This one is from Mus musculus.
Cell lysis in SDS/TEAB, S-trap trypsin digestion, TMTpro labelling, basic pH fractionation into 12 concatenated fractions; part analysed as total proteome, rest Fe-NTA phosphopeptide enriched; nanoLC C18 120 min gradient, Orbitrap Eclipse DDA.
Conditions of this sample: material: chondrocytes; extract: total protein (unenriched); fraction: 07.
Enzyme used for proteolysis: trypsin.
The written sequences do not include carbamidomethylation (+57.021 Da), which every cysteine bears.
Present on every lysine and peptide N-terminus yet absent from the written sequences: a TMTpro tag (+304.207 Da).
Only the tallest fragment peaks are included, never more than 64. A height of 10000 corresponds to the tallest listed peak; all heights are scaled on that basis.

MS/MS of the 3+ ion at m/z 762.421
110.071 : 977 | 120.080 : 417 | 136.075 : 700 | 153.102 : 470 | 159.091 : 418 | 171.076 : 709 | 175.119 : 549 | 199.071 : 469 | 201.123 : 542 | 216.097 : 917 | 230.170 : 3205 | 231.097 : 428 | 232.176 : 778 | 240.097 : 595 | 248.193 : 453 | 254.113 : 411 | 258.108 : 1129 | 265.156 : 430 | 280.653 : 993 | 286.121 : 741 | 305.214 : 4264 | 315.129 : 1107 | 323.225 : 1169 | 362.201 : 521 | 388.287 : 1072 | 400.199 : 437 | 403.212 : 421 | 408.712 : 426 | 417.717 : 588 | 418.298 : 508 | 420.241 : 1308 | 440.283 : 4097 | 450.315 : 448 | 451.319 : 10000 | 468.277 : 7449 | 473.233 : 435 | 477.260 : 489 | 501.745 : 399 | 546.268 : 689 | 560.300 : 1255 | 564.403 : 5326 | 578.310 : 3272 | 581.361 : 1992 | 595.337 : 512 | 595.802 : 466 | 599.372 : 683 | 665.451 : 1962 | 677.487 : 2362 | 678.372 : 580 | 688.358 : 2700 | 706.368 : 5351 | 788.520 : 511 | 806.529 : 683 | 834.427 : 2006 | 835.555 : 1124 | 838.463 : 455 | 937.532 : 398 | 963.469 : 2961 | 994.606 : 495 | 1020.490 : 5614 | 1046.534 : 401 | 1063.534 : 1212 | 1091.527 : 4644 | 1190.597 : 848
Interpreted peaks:
y1: 451.319
y2: 564.403
y3: 677.487
y4: 806.529
y6: 994.606
b1: 420.241
b2: 477.260
b3: 578.310
b4: 706.368
b5: 834.427
b6: 963.469
b7: 1020.490
b8: 1091.527
b9: 1190.597
y4-18: 788.520
b3-18: 560.300
b4-18: 688.358
a4: 678.372
a8: 1063.534
internal VT: 201.123
internal TE: 231.097
internal QE-18: 240.097
internal QE: 258.108
internal QEG: 315.129
intact tag: 305.214
Leading candidate: DGTQQEGAVTSTELLK (99%)
Mods: only the fixed ones; Elemental formula: C85[13C]14H167N21[15N]4O35; Calculated mass: 2284.2408 Da; Explained intensity: 60%; From protein: Kin of IRRE-like protein 1 (Kirrel1, Q80W68); Position in protein: 191-206; Observed mass: 2284.241 Da